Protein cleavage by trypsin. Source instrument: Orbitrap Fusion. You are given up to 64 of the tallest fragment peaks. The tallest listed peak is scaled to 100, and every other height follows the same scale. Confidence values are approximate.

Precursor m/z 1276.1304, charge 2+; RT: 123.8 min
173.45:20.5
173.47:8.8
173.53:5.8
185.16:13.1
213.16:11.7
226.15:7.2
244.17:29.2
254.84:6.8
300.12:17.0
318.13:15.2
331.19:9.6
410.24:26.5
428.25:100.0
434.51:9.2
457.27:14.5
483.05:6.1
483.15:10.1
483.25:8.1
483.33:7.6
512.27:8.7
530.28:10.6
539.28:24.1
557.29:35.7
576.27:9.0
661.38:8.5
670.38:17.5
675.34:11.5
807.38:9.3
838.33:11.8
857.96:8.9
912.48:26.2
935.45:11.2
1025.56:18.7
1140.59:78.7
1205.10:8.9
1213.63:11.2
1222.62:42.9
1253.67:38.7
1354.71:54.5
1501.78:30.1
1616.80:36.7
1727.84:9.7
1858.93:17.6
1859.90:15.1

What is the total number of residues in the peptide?
Length: 22 residues.

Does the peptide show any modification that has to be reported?
None.

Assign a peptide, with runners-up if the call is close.
IVSETYNQDFTIDLNQLEPSPK, 99%

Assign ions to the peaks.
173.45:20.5 ?
173.47:8.8 ?
173.53:5.8 ?
185.16:13.1 a2
213.16:11.7 b2
226.15:7.2 y2-H2O
244.17:29.2 y2
254.84:6.8 ?
300.12:17.0 int. SET-H2O
318.13:15.2 int. SET
331.19:9.6 y3
410.24:26.5 y4-H2O
428.25:100.0 y4
434.51:9.2 ?
457.27:14.5 ?
483.05:6.1 ?
483.15:10.1 ?
483.25:8.1 ?
483.33:7.6 ?
512.27:8.7 b5-H2O
530.28:10.6 b5
539.28:24.1 y5-H2O
557.29:35.7 y5
576.27:9.0 ?
661.38:8.5 ?
670.38:17.5 y6
675.34:11.5 b6-H2O
807.38:9.3 b7
838.33:11.8 ?
857.96:8.9 ?
912.48:26.2 y8
935.45:11.2 b8
1025.56:18.7 y9
1140.59:78.7 y10
1205.10:8.9 ?
1213.63:11.2 ?
1222.62:42.9 ?
1253.67:38.7 y11
1354.71:54.5 y12
1501.78:30.1 y13
1616.80:36.7 y14
1727.84:9.7 y15-NH3
1858.93:17.6 y16
1859.90:15.1 ?

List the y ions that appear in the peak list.
y2, y3, y4, y5, y6, y8, y9, y10, y11, y12, y13, y14 and y16.

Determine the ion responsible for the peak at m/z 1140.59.
The peak at m/z 1140.59 is y10: the last 10 residues (DLNQLEPSPK), charge 1+.

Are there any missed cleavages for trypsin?
Missed cleavages: none.